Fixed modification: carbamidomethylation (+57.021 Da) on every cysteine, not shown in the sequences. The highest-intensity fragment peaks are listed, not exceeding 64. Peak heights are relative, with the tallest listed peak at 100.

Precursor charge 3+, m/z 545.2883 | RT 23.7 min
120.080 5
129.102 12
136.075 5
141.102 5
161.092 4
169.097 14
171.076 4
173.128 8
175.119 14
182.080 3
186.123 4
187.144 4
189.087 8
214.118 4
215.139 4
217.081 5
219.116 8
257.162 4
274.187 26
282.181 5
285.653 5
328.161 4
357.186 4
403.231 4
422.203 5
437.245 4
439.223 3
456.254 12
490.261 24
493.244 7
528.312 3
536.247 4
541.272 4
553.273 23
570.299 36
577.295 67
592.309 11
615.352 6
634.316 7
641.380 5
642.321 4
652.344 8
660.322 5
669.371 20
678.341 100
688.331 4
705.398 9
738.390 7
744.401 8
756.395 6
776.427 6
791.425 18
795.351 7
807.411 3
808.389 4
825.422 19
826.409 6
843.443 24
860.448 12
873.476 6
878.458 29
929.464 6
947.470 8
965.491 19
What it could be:
* KNNVNVSSLTSSEVR (99%)
Mods: none
Molecular formula: C66H116N22O26
Calculated mass: 1632.8431 Da
Precursor mass error: -0.0 ppm
Share of listed intensity explained: 71%
Bond coverage: 12 of 14
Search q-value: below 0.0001
Source protein: MPN domain-containing protein (SMACR_02111, A0A8S8ZKF6)
Taxon: Sordaria macrospora
Measured neutral mass: 1632.843 Da
Ions assigned:
120.080 5 n/a
129.102 12 n/a
136.075 5 n/a
141.102 5 n/a
161.092 4 internal TS-CO
169.097 14 n/a
171.076 4 internal TS-H2O
173.128 8 n/a
175.119 14 y1
182.080 3 n/a
186.123 4 internal NV-CO
187.144 4 internal LT-CO
189.087 8 internal TS
214.118 4 internal NV
215.139 4 internal LT
217.081 5 internal SE
219.116 8 n/a
257.162 4 y2-NH3
274.187 26 y2
282.181 5 n/a
285.653 5 b5^2+
328.161 4 internal NNV
357.186 4 b3
403.231 4 y3
422.203 5 n/a
437.245 4 n/a
439.223 3 n/a
456.254 12 b4
490.261 24 y4
493.244 7 n/a
528.312 3 n/a
536.247 4 n/a
541.272 4 n/a
553.273 23 b5-NH3
570.299 36 b5
577.295 67 y5
592.309 11 n/a
615.352 6 n/a
634.316 7 n/a
641.380 5 n/a
642.321 4 n/a
652.344 8 b6-NH3
660.322 5 n/a
669.371 20 b6
678.341 100 y6
688.331 4 n/a
705.398 9 n/a
738.390 7 b7-H2O
744.401 8 n/a
756.395 6 b7
776.427 6 n/a
791.425 18 y7
795.351 7 n/a
807.411 3 n/a
808.389 4 n/a
825.422 19 b8-H2O
826.409 6 b8-NH3
843.443 24 n/a
860.448 12 y8-H2O
873.476 6 n/a
878.458 29 y8
929.464 6 n/a
947.470 8 y9-H2O
965.491 19 y9

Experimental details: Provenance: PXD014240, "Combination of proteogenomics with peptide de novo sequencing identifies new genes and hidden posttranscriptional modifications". Sample origin: Sordaria macrospora. The sample: strain: R19027 (wild type); genotype: wild type; genome: PRJNA391581; material: mycelium; time: 7 days; medium: BMM liquid medium; method: trypsin digestion, pH 8. The peptides result from digestion with trypsin.